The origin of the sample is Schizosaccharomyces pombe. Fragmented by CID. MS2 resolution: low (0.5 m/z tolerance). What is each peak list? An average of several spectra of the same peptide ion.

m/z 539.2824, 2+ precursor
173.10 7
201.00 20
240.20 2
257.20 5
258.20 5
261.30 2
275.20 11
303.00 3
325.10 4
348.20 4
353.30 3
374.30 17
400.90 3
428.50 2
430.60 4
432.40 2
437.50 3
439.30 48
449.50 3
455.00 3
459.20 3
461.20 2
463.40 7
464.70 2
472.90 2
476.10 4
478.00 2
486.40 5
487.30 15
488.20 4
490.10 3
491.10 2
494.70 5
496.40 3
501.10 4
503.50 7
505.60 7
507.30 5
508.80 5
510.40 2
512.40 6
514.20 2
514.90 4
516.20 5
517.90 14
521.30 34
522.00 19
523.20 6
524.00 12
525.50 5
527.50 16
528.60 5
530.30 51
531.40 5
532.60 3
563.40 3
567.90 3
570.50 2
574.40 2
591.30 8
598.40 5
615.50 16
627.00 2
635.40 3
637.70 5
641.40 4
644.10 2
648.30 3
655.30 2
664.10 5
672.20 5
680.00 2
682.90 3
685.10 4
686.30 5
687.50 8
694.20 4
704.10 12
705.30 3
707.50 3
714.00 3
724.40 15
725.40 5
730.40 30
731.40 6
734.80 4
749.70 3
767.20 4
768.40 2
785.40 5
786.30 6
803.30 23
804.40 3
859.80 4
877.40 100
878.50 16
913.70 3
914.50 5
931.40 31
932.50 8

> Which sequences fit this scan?
1) AEFDQLVQK 99%

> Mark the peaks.
173.10 is a2, 201.00 is b2, 275.20 is y2, 348.20 is b3, 374.30 is y3, 439.30 is y7 2+, 487.30 is y4, 488.20 is y4 13C, 530.30 is parent-H2O 2+, 591.30 is b5, 615.50 is y5, 686.30 is b6-H2O, 704.10 is b6, 730.40 is y6, 731.40 is y6 13C, 785.40 is b7-H2O, 803.30 is b7, 804.40 is b7 13C, 877.40 is y7, 878.50 is y7 13C, 931.40 is b8, 932.50 is b8 13C

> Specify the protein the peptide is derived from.
Large ribosomal subunit protein bL17m (mrpl8, O94345), residues 164 to 172.